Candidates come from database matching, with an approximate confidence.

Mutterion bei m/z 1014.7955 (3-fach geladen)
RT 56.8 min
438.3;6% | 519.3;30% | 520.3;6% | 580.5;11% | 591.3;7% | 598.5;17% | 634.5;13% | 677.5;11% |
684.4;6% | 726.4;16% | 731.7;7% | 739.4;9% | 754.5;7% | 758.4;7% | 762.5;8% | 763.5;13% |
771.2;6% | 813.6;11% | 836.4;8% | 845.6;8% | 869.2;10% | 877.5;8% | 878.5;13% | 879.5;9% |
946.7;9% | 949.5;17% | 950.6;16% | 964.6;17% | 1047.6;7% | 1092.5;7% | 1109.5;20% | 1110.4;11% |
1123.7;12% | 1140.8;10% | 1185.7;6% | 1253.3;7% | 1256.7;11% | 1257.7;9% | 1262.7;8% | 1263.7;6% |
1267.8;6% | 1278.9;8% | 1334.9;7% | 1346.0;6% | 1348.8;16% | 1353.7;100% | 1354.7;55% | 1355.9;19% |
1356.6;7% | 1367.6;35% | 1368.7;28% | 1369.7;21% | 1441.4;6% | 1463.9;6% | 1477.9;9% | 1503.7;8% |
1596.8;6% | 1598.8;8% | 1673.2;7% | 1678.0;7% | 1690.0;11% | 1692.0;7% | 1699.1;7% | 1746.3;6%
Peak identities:
519.3 y4
634.5 y5 +D
763.5 y6 +E
878.5 y7 +D
949.5 y8 +A
1109.5 y9 +C[+57.0215]
1256.7 y10 +F
1353.7 y11 +P
677.5 y11++
1596.8 y13 +GW
598.5 b5
726.4 b6 +Q
813.6 b7 +S
1690.0 b14
845.6 b14++
1047.6 b17++ +PFC[+57.0215]
1140.8 b19++ +AD
1262.7 b21++ +ED
1092.5 y9-NH3
580.5 b5-H2O
520.3 y4 M+1
879.5 y7 M+1
1110.4 y9 M+1
1257.7 y10 M+1
1354.7 y11 M+1
Rank 1: LVEKQQSTC[+71.0371]KETGWPFC[+57.0215]ADEDWGEK
Certainty: 60%
Neutral mass: 3041.365 Da

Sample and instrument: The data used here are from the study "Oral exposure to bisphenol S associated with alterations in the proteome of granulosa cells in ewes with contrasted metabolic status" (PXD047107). The sample was obtained from Ovis aries. Sample details: strain: Ile-de-France; material: granulosa cells from preovulatory follicles; fraction: gel band 3. Cleavage enzyme: trypsin. Which instrument? LTQ Orbitrap Velos. Low-resolution MS/MS; allow 0.5 m/z on fragment masses.